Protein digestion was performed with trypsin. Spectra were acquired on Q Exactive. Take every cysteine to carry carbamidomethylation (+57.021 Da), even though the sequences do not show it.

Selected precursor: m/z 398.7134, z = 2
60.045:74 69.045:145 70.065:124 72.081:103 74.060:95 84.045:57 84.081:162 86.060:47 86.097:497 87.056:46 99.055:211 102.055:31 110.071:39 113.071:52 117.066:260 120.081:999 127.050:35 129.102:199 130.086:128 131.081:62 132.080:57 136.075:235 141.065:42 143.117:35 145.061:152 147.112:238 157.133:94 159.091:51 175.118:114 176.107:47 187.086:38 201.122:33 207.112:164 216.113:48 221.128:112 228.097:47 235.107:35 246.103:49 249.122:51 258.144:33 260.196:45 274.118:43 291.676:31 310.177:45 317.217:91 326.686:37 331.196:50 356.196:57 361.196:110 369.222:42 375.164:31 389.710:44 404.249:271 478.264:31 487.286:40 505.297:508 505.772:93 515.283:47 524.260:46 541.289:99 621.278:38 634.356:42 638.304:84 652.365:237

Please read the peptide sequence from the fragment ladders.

The precursor at m/z 398.7134, charge 2+, has a neutral mass of 795.412 Da.

y ladder as read from the C-terminus, with water plus a proton (19.018) as the base:
y1 147.112: +128.094 = K
y2 260.196: +113.084 = L/I
y3 317.217: +57.021 = G
y4 404.249: +87.032 = S
y5 505.297: +101.048 = T
y6 652.365: +147.068 = F
Spacing between the final y ion and MH+: 144.05 = perhaps G + S (order unknown)

So far the sequence reads [gap 144.05]FTSGLK, with masses in place of the unread parts. Leu and Ile weigh the same, so both are written L.

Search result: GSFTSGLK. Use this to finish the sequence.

144.05 = GS (calculated 144.053)
Its calculated mass is 795.413 Da, and the precursor gives 795.412.

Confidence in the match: 99%
Fragment matches:
| m/z | ion |
|---|---|
| 60.045 | S immonium |
| 74.060 | T immonium |
| 84.081 | K-NH3 immonium |
| 86.097 | L/I immonium |
| 117.066 | a(2) |
| 120.081 | F immonium |
| 127.050 | b(2)-H2O |
| 129.102 | y(1)-H2O |
| 130.086 | y(1)-NH3 |
| 145.061 | b(2) |
| 147.112 | y(1) |
| 207.112 | internal SF-CO |
| 221.128 | internal FT-CO |
| 235.107 | internal SF |
| 249.122 | internal FT |
| 258.144 | internal SGL |
| 260.196 | y(2) |
| 274.118 | b(3)-H2O |
| 317.217 | y(3) |
| 326.686 | y(6)^2+ |
| 361.196 | y(7)-H2O^2+ |
| 375.164 | b(4)-H2O |
| 389.710 | precursor-H2O^2+ |
| 404.249 | y(4) |
| 487.286 | y(5)-H2O |
| 505.297 | y(5) |
| 634.356 | y(6)-H2O |
| 652.365 | y(6) |